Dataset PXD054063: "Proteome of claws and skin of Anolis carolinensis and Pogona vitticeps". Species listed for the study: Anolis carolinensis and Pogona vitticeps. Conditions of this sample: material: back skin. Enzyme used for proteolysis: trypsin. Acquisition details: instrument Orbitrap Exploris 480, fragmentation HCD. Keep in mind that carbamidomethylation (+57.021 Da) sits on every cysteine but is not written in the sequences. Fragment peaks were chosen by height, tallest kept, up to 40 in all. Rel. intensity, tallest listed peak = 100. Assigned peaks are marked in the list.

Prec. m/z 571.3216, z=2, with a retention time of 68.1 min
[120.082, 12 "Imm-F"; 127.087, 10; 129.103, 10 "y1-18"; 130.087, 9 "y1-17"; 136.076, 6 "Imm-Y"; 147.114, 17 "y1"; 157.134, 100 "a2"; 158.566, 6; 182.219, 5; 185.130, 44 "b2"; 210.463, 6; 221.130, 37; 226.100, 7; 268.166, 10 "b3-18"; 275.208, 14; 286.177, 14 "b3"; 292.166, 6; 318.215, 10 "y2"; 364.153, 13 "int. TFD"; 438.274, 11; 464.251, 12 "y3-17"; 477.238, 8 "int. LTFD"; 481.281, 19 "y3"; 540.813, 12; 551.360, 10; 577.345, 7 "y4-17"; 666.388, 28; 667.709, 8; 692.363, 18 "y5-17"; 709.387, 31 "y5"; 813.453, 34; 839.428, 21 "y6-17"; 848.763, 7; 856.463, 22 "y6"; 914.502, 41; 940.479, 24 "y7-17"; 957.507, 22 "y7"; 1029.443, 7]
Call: ALTFDIYK(carb)K, more likely than not, 75%